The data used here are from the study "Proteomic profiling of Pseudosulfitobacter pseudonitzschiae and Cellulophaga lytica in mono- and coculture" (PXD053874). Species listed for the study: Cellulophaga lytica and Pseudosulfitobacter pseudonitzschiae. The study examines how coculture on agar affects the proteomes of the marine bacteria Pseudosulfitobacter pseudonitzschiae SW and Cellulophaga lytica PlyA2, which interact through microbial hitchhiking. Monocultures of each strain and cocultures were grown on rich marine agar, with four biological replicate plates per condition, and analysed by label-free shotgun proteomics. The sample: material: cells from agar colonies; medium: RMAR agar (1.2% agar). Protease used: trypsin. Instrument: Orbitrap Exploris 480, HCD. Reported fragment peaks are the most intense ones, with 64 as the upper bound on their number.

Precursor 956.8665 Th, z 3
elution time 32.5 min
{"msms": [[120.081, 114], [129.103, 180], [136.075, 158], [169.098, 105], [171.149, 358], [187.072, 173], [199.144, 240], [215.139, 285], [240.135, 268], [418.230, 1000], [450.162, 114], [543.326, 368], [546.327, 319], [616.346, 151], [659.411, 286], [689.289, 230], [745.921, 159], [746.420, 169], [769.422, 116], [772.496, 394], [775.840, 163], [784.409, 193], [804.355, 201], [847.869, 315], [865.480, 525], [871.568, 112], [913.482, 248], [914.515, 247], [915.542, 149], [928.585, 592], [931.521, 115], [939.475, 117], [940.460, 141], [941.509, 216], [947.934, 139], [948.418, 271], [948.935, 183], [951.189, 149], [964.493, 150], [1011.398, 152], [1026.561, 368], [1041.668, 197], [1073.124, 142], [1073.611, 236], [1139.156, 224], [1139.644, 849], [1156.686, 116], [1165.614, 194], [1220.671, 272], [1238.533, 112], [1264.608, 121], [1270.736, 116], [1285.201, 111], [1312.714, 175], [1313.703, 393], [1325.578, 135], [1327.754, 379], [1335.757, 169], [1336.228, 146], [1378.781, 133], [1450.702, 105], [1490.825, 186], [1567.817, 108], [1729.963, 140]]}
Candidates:
1. VVTANNGKEILPAAYGNDLGVILKPSSK, 99%
PTMs: none
Elemental formula: C128H214N34O40
Error: +0.7 ppm
Protein match: TonB-dependent receptor (Celly_3126, F0RDY8)
Residues: 533-560
Taxon: Cellulophaga lytica
Neutral mass: 2867.578 Da
Order taken from the database: A4-E9, P12-A14, P25-K28
Fragment matches: 129.103 (y1-18) | 136.075 (imm. Y) | 169.098 (int. PA) | 171.149 (a2) | 199.144 (b2) | 240.135 (int. PAA) | 418.230 (y4) | 450.162 (int. YGND) | 546.327 (y5) | 659.411 (y6) | 745.921 (y14^2+) | 746.420 (y14^2+ isotope) | 772.496 (y7) | 865.480 (y17^2+) | 871.568 (y8) | 913.482 (b9) | 928.585 (y9) | 951.189 (precursor-17^3+) | 1026.561 (b10) | 1041.668 (y10) | 1139.644 (b11) | 1156.686 (y11) | 1270.736 (y12) | 1285.201 (y25^2+) | 1327.754 (y13) | 1378.781 (b14) | 1490.825 (y14) | 1729.963 (y17)